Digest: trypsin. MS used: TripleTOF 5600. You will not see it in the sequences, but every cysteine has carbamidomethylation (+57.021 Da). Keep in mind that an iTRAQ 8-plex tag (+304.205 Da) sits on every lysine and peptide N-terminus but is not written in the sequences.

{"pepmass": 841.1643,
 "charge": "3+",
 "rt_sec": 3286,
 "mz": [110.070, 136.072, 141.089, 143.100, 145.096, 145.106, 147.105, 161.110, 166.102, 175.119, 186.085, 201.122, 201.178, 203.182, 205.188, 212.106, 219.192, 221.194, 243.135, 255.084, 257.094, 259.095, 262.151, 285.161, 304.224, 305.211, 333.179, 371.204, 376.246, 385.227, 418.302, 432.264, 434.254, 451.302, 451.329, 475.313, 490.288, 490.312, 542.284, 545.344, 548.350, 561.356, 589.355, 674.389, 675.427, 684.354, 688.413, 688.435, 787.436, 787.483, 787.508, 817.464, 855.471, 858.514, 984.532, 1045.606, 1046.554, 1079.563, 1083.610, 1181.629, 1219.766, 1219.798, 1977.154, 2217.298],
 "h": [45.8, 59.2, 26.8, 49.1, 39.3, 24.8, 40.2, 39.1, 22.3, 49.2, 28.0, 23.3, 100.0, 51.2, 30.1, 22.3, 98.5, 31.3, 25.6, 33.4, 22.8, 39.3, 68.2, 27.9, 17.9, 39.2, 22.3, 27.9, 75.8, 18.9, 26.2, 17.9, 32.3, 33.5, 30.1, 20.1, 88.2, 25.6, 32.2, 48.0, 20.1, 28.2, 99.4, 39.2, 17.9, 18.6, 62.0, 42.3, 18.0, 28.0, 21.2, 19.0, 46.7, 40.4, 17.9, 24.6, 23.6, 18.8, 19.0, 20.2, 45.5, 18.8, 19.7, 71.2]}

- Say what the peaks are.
  175.119 -> y1+; 262.151 -> y2+; 305.211 -> intact tag; 376.246 -> b1+; 385.227 -> y7-H2O++; 432.264 -> y4+; 490.288 -> b2+; 545.344 -> y5+; 561.356 -> a3+; 589.355 -> b3+; 674.389 -> y6+; 688.435 -> b4+; 787.508 -> b5+; 1045.606 -> b14++; 1219.766 -> y8+; 1977.154 -> b13+

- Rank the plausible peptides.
  ANVVVASLEDKLEIVASR
P(correct): 99%
Lower-ranked matches: nothing close

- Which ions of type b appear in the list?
  b1, b2, b3, b4, b5, b13 and b14.

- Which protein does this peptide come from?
  DJ-1/PfpI domain-containing protein (Ahy_A07g037274, A0A445CI93), residues 276 to 293 (shared; other genes: 1).